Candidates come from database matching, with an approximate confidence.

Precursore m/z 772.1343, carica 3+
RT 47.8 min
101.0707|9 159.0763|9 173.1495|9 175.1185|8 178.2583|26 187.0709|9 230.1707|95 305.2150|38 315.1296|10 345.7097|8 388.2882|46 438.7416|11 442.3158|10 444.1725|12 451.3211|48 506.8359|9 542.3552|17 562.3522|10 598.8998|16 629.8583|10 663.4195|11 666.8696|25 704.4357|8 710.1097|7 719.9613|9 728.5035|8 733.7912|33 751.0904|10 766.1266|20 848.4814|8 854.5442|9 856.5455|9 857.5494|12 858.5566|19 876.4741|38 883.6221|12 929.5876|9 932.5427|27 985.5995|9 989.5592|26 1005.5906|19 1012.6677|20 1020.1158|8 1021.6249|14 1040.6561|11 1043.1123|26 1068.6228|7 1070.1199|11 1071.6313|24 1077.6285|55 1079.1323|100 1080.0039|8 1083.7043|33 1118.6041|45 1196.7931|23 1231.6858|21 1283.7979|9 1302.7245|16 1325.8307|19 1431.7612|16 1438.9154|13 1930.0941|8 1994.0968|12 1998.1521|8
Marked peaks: 451.3211 = y1; 883.6221 = y2; 442.3158 = y2^2; 1012.6677 = y3; 506.8359 = y3^2; 1083.7043 = y4; 542.3552 = y4^2; 1196.7931 = y5; 598.8998 = y5^2; 1325.8307 = y6; 663.4195 = y6^2; 1438.9154 = y7; 719.9613 = y7^2; 710.1097 = y10^3; 733.7912 = y11^3; 187.0709 = b2; 315.1296 = b3; 444.1725 = b4; 876.4741 = b5; 438.7416 = b5^2; 989.5592 = b6; 1118.6041 = b7; 1231.6858 = b8; 1302.7245 = b9; 1431.7612 = b10; 932.5427 = b11^2; 159.0763 = a2; 848.4814 = a5; 766.1266 = p-18^3; 562.3522 = internal EK(+304.21); 101.0707 = imm Q; 305.2150 = tag ion
Suggested sequence: DAQEK(+304.21)LELAEK(+304.21)K(+304.21) (99%)
PTMs: a TMTpro tag on K5, a TMTpro tag on K11 and a TMTpro tag on K12; Calculated monoisotopic mass: 2313.3725 Da; Mass error: +3.7 ppm; Share of listed intensity explained: 49%; Precursor neutral mass: 2313.381 Da

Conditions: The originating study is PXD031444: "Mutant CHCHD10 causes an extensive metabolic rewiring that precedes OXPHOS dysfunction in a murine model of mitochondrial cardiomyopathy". This one is from Mus musculus. Sample details: material: heart. The digesting enzyme was trypsin. Acquisition details: instrument Orbitrap Fusion Lumos, fragmentation HCD.